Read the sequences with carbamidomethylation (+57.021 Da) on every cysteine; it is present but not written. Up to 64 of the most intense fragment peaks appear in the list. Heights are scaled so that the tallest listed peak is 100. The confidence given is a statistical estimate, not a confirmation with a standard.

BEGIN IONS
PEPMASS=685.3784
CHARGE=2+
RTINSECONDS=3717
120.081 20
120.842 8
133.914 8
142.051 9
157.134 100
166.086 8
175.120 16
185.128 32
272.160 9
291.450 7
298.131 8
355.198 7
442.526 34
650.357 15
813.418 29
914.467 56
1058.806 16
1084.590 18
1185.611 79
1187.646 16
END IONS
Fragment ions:
| m/z | ion |
|---|---|
| 175.12 | y1 +R |
| 650.36 | y5 |
| 813.42 | y6 +Y |
| 914.47 | y7 +T |
| 1084.59 | y9 +GL |
| 1185.61 | y10 +T |
| 185.13 | b2 +AI |
| 157.13 | a2 |
| 272.16 | internal ITG |
| 120.08 | immonium F |
Likeliest peptide: AITGLTYFQSLR
ID confidence: very strong
Molecular formula: C63H100N16O18 | Error: +1.5 ppm | Protein match: Maltodextrin-binding protein (HMPREF9195_02129, A0AA87NKD9) | Observed mass: 1368.742 Da | Order taken from the database: A1-I2, G4-L5, F8-L11

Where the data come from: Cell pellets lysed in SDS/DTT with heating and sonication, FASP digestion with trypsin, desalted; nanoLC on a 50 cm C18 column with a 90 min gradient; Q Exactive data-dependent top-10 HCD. The digesting enzyme was trypsin. The mass spectrometer was Q Exactive.